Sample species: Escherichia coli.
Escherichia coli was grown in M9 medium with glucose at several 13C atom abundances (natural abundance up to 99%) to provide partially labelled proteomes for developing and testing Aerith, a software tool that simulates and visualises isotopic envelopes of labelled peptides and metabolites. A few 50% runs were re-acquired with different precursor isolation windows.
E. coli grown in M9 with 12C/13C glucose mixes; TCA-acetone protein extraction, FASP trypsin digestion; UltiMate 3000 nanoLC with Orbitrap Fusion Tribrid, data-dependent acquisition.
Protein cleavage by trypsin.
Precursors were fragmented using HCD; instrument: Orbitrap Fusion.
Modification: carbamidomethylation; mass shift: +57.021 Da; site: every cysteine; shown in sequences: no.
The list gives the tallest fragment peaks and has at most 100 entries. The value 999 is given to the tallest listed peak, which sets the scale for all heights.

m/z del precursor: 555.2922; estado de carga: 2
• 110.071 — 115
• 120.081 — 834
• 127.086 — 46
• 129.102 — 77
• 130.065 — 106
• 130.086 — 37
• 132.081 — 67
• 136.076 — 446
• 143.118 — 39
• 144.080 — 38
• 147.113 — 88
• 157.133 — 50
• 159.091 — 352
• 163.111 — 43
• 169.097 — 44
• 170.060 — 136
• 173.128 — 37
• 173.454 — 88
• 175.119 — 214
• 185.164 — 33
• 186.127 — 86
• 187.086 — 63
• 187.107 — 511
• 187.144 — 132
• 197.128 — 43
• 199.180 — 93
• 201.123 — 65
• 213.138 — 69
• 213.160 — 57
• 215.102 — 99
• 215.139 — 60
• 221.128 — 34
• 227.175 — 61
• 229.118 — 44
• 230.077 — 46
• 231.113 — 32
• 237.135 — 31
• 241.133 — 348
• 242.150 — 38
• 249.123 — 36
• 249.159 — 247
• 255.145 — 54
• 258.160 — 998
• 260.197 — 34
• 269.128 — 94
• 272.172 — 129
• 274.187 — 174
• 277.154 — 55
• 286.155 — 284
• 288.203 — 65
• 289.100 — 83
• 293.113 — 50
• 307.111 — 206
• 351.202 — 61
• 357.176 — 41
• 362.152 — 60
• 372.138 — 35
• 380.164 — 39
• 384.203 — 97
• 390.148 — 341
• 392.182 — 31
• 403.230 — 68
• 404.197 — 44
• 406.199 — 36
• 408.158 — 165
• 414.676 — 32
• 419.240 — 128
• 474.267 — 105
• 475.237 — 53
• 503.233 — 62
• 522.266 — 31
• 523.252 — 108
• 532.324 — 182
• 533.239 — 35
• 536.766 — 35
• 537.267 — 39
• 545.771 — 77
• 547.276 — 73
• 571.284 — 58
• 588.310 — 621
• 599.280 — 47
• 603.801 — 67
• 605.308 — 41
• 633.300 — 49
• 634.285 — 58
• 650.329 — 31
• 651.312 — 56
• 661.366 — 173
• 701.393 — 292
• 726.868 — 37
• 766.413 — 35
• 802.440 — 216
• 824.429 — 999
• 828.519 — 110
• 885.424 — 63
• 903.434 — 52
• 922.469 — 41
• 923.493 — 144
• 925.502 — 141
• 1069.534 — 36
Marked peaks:
- 175.12: y1
- 272.17: y2
- 419.24: y3
- 532.32: y4
- 661.37: y5
- 824.43: y6
- 923.49: y7
- 286.16: b2
- 255.15: y2-NH3
- 258.16: a2
- 392.18: internal-VYE
- 406.20: internal-YEL
- 120.08: Imm-F
- 136.08: Imm-Y
- 159.09: Imm-W
Rank 1: WVYELFPR
Certainty: secure, 99%
Other possibilities: n/a
Modifications: none | Elemental formula: C56H76N12O12 | Calculated mass: 1108.5706 Da | Precursor error: -0.6 ppm | Intensity explained: 40% | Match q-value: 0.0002 | Source protein: High-affinity branched-chain amino acid transport ATP-binding protein LivF (livF, P22731) | Species: Escherichia coli | Order not fixed by the main ion series: none